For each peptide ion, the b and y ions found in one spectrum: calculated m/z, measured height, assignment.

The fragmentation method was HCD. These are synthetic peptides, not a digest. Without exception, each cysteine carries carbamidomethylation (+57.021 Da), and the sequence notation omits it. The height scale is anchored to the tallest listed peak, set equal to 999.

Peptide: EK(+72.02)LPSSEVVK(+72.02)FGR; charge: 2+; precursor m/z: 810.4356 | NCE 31
175.119[294] [y1]
232.140[74] [y2]
330.166[510] [b2]
379.209[163] [y3]
389.235[12] [y6++]
422.208[94] [b7++]
443.250[174] [b3]
540.303[22] [b4]
579.325[50] [y4]
589.314[272] [y10++]
645.856[102] [y11++]
678.393[92] [y5]
777.462[85] [y6]
843.409[11] [b7]
906.504[6] [y7]
993.536[73] [y8]
1080.568[193] [y9]
1177.621[999] [y10]
1290.705[107] [y11]

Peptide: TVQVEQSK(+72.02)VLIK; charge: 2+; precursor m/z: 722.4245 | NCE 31
147.113[494] [y1]
201.123[685] [b2]
260.197[340] [y2]
329.182[999] [b3]
373.281[351] [y3]
380.252[2] [y6++]
428.250[197] [b4]
444.282[11] [y7++]
472.349[228] [y4]
486.753[16] [b8++]
536.288[2] [b9++]
557.293[45] [b5]
592.830[8] [b10++]
622.366[33] [y10++]
649.372[13] [b11++]
672.465[193] [y5]
685.352[16] [b6]
759.497[455] [y6]
772.384[50] [b7]
887.556[488] [y7]
972.500[11] [b8]
1016.599[846] [y8]
1071.568[20] [b9]
1115.667[586] [y9]
1184.652[25] [b10]
1243.726[318] [y10]

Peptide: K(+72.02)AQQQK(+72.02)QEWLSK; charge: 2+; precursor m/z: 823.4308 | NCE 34
147.113[607] [y1]
234.145[999] [y2]
272.160[744] [b2]
347.229[624] [y3]
400.219[604] [b3]
528.278[187] [b4]
533.308[490] [y4]
656.336[112] [b5]
662.351[349] [y5]
790.409[255] [y6]
990.525[329] [y7]
1113.553[100] [b8]
1118.584[324] [y8]
1246.643[206] [y9]
1374.701[130] [y10]
1445.738[120] [y11]

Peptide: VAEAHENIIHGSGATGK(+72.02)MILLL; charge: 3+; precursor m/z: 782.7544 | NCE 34
245.186[74] [y2]
300.155[91] [b3]
508.251[75] [b5]
658.323[74] [b13++]
693.842[91] [b14++]
772.876[134] [b16++]
864.421[120] [b8]
872.934[999] [b17++]
938.455[403] [b18++]
977.505[125] [b9]
994.997[104] [b19++]
1114.564[160] [b10]

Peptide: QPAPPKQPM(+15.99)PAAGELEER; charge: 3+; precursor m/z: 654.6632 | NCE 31
175.119[214] [y1]
226.119[24] [b2]
297.156[67] [b3]
304.162[280] [y2]
433.204[129] [y3]
486.243[999] [y9++]
496.255[11] [b9++]
546.288[218] [y4]
580.300[5] [b11++]
675.331[94] [y5]
732.352[838] [y6]
747.415[4] [b7]
803.389[751] [y7]
833.417[11] [y15++]
874.427[269] [y8]
917.462[4] [y17++]
971.479[415] [y9]
1088.556[3] [b10]

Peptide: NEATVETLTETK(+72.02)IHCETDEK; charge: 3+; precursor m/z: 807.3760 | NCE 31
147.113[354] [y1]
244.093[999] [b2]
276.155[324] [y2]
311.140[9] [y5++]
315.130[489] [b3]
391.182[147] [y3]
416.178[193] [b4]
492.230[215] [y4]
515.246[105] [b5]
621.273[66] [y5]
644.289[33] [b6]
695.341[163] [b12++]
751.883[37] [b13++]
858.420[57] [b8]
888.920[12] [y14++]
964.949[81] [b16++]
1072.986[24] [b18++]
1799.848[15] [b15]

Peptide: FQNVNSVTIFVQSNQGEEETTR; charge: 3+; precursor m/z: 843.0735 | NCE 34
175.119[236] [y1]
276.134[403] [b2]
276.167[98] [y2]
377.214[248] [y3]
390.177[233] [b3]
475.215[37] [y8++]
489.246[165] [b4]
506.257[201] [y4]
603.289[93] [b5]
635.299[307] [y5]
690.321[78] [b6]
764.342[110] [y6]
789.389[104] [b7]
821.364[892] [y7]
890.437[128] [b8]
949.422[298] [y8]
1003.521[96] [b9]
1063.465[461] [y9]
1150.497[999] [y10]
1278.556[570] [y11]
1377.624[230] [y12]
1524.693[150] [y13]

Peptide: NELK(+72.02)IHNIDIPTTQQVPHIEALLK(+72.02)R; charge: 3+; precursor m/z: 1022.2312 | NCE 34
175.119[210] [y1]
244.093[195] [b2]
357.177[184] [b3]
375.235[35] [y2]
526.317[92] [y8++]
557.293[188] [b4]
574.843[172] [y9++]
601.403[39] [y4]
670.377[53] [b5]
672.440[123] [y5]
801.483[202] [y6]
807.436[96] [b6]
902.010[80] [y15++]
914.567[205] [y7]
921.479[93] [b7]
1034.563[79] [b8]
1051.626[75] [y8]
1148.679[999] [y9]
1198.158[52] [y20++]
1262.674[386] [b10]
1375.806[70] [y11]
1803.012[53] [y15]

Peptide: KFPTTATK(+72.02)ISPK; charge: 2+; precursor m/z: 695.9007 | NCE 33
147.113[82] [y1]
244.166[179] [y2]
276.171[195] [b2]
331.198[156] [y3]
444.282[57] [y4]
509.793[15] [y9++]
558.319[374] [y10++]
622.848[16] [b11++]
631.853[96] [y11++]
644.398[37] [y5]
745.445[106] [y6]
816.483[139] [y7]
917.530[300] [y8]
947.520[22] [b8]
1018.578[252] [y9]
1060.604[16] [b9]
1115.631[999] [y10]
1147.636[41] [b10]
1262.699[115] [y11]

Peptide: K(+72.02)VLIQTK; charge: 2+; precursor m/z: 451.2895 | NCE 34
147.113[198] [y1]
248.160[411] [y2]
300.192[317] [b2]
376.219[357] [y3]
413.276[271] [b3]
489.303[367] [y4]
526.360[46] [b4]
602.387[999] [y5]
701.456[354] [y6]